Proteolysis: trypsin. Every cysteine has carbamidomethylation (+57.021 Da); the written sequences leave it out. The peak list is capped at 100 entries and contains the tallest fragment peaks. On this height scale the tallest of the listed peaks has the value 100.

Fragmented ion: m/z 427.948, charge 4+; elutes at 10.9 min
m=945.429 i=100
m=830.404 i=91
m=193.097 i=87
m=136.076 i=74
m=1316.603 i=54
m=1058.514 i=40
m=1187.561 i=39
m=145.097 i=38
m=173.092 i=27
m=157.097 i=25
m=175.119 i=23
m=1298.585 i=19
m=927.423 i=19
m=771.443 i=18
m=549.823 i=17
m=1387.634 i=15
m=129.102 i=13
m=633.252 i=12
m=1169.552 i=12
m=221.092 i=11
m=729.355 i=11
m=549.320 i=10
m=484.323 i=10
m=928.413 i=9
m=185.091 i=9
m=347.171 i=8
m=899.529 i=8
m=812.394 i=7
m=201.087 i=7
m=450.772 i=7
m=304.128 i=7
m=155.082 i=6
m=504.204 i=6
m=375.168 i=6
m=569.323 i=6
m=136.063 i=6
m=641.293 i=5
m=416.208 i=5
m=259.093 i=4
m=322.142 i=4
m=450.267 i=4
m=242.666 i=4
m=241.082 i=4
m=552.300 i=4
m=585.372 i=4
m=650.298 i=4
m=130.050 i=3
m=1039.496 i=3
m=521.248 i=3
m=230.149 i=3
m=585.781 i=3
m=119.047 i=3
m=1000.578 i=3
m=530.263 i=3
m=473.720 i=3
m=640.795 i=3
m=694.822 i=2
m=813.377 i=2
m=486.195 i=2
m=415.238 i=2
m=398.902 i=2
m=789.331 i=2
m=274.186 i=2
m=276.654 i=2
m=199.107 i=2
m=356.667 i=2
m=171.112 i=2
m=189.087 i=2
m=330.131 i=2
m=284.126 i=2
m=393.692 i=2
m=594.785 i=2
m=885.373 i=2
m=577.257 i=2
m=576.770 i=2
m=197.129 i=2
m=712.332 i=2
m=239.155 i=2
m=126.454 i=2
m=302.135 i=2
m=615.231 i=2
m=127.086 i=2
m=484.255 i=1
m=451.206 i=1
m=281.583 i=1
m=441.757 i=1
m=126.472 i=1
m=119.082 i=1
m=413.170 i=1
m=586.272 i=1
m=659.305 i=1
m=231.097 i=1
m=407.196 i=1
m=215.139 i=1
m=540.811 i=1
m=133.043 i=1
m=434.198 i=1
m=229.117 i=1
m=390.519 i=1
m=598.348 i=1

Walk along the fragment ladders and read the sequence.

Taking the precursor at m/z 427.948 with its charge of 4+, we get a neutral mass of 1707.763 Da.

y series | from C-terminus | start H2O + H+ (19.018):
y1 175.119: +156.101 = R
y(n) 569.323: +394.204 = an unread stretch
y(n) 729.355: +160.032 = C(+57.02)
y(n) 830.404: +101.049 = T
y(n) 945.429: +115.025 = D
y(n) 1058.514: +113.085 = L/I
y(n) 1187.561: +129.047 = E
y(n) 1316.603: +129.042 = E
y(n) 1387.634: +71.031 = A
Spacing between the final y ion and MH+: 321.14 = an unread stretch

b series (read from the N-terminus; start 1.007, a proton):
b2 221.092: +220.085 = a mass that would fit G + Y
b3 322.142: +101.050 = T

Putting the steps together: {220.085}TAEELDTC{394.204}R. This is not a full sequence. L = Leu or Ile.

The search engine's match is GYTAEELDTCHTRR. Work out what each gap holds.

GY weighs 220.085, for the gap of 220.085.
HTR weighs 394.208, for the gap of 394.204.
Peptide mass: 1707.763 Da (calculated).

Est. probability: 99%
Peak labels:
ion	m/z
y1	175.119
y4	569.323
y5	729.355
y6	830.404
y7	945.429
y8	1058.514
y9	1187.561
y10	1316.603
y11	1387.634
b2	221.092
b3	322.142
y3-17	415.238
y4-17	552.300
y4-17^2+	276.654
y5-17	712.332
y5-17^2+	356.667
y6-18	812.394
y6-17	813.377
y6-17^2+	407.196
y7-18	927.423
y7-17	928.413
y8-17^2+	521.248
y9-18	1169.552
y10-18	1298.585
b3-18	304.128
b4-18	375.168
b5-18	504.204
b6-18	633.252
a2	193.097
int(TA-28)	145.097
int(TA-18)	155.082
int(TA)	173.092
int(AE)	201.087
int(LD)	229.117
int(EE-28)	231.097
int(EE-18)	241.082
int(EE)	259.093
int(TAE-18)	284.126
int(TAE)	302.135
int(AEE)	330.131
imm C(cam)	133.043
imm Y	136.076
Likely co-fragmented peptide: SPPTKGETPIVR (3+, m/z 427.91): b2 185.091, y2 274.186, y4 484.323, y5 585.372, y8 899.529, y9 1000.578